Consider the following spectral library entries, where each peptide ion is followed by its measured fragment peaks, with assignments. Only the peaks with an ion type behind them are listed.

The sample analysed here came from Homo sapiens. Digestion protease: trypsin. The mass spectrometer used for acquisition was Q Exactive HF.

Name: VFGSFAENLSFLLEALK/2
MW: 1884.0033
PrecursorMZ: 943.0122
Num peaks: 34
147.113 39 y1
201.087 10 internal AE
201.123 15 internal LS
205.098 10 internal FG
207.112 10 internal SF-28
219.112 9 internal FA
219.149 100 a2
228.134 25 internal NL
235.107 11 internal SF
247.144 66 b2
260.197 13 y2
274.118 57 internal FGS-18
292.129 42 internal FGS
304.164 29 b3
314.171 10 internal LEA
331.234 36 y3
348.193 16 internal LSF
357.176 9 internal ENL
363.165 10 internal GSFA
373.185 26 b4-18
391.195 13 b4
460.275 41 y4
573.356 40 y5
686.447 25 y6
833.506 33 y7
920.548 69 y8
1033.617 28 y9
1147.673 59 y10
1259.710 10 y11-17
1276.716 47 y11
1347.765 56 y12
1494.798 10 y13
1495.805 11 y13 iso1
1638.849 27 y15
Est. probability: 99%

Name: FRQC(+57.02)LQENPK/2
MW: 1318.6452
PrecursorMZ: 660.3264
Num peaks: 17
147.113 28 y1
226.154 26 y2-18
244.092 4 internal EN
244.165 100 y2
287.150 12 b2-17
304.175 5 b2
341.182 5 y3-17
358.207 7 y3
677.354 6 a5
705.339 13 b5
805.411 5 a6
833.403 19 b6
934.450 18 a7
962.452 45 b7
1016.478 5 y8
1059.447 6 b8-17
1076.495 89 b8
Est. probability: 90%

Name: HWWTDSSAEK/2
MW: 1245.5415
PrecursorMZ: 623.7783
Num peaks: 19
147.113 37 y1
159.092 33 imm. W
201.086 11 internal AE
258.143 22 y2-18
276.156 6 y2
296.150 100 a2
324.145 91 b2
347.191 11 y3
434.226 12 y4
492.214 14 b3-18
510.221 16 b3
521.257 33 y5
636.279 14 y6
726.293 7 b5
737.328 33 y7
906.379 13 y8-17
923.409 92 y8
1100.446 7 b9
1109.492 47 y9
Est. probability: 99%

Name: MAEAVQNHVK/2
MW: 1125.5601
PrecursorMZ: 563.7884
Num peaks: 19
147.112 34 y1
173.091 12 internal AE-28
175.090 100 a2
201.086 25 internal AE
203.085 63 b2
272.124 10 internal AEA
332.128 35 b3
383.240 9 y3
403.168 12 b4
479.233 6 internal VQNH
497.280 29 y4
608.316 11 y5-17
625.339 28 y5
707.379 6 y6-17
724.412 44 y6
795.457 41 y7
907.462 7 y8-17
924.488 50 y8
995.510 30 y9
Est. probability: 99%